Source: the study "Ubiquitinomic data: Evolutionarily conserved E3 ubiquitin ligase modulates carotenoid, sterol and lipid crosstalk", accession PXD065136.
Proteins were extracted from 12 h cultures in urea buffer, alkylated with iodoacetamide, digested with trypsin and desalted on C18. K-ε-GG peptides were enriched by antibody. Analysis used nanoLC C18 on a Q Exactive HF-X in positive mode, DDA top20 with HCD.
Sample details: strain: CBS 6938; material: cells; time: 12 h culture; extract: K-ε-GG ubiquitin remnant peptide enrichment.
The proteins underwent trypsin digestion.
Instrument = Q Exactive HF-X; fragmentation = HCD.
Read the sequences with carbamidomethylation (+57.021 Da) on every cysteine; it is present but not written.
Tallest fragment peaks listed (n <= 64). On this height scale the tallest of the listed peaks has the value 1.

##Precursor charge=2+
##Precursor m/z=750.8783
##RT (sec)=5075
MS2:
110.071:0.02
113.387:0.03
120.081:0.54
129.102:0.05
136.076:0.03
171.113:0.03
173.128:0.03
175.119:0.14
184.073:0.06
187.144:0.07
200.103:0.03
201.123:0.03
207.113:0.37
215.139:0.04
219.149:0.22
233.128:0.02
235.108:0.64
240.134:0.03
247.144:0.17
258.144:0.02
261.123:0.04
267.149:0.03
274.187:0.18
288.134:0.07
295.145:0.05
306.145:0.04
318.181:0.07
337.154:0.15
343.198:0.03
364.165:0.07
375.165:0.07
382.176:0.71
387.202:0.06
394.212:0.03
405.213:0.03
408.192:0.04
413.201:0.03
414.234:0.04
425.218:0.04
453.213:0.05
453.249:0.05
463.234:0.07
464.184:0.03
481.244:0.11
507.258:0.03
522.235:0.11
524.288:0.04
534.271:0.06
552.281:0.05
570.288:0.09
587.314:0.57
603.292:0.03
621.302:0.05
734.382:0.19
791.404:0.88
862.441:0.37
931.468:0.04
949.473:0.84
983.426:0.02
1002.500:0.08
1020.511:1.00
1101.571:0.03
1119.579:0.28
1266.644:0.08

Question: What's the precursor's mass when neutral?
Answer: The expression (m/z − 1.00728) × 2 evaluates to 1499.742 Da.

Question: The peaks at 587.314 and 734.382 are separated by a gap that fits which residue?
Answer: Subtraction gives 147.068, which matches the residue mass of phenylalanine (F) (147.068).

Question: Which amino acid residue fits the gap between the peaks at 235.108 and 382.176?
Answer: They sit 147.068 apart, and that matches phenylalanine (F) (residue mass 147.068).

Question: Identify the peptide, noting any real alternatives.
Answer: SFFVASAGFPSEVR
ID confidence: 99%
Other contenders: none close

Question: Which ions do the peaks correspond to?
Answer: 175.119 y1 +R, 274.187 y2 +V, 587.314 y5 +PSE, 734.382 y6 +F, 791.404 y7 +G, 862.441 y8 +A, 949.473 y9 +S, 1020.511 y10 +A, 1119.579 y11 +V, 1266.644 y12 +F, 235.108 b2 +SF, 382.176 b3 +F, 481.244 b4 +V, 552.281 b5 +A, 570.288 y5-17, 387.202 y7-18^2+, 931.468 y9-18, 1002.500 y10-18, 1101.571 y11-18, 364.165 b3-18, 463.234 b4-18, 534.271 b5-18, 621.302 b6-18, 207.113 a2, 453.249 a4, 524.288 a5, 171.113 int(VA), 219.149 int(FV-28), 240.134 int(VAS-18), 247.144 int(FV), 258.144 int(VAS), 267.149 int(FF-28), 295.145 int(FF), 318.181 int(FVA), 394.212 int(FFV), 405.213 int(FVAS), 413.201 int(PSEV), 120.081 imm F

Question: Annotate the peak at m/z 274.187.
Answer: m/z 274.187 is due to y2, that is, the last 2 residues (VR), charge 1+.

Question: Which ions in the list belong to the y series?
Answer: y1, y2, y5, y6, y7, y8, y9, y10, y11 and y12.

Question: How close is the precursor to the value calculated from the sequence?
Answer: Calc. m/z 750.8777, error +0.8 ppm.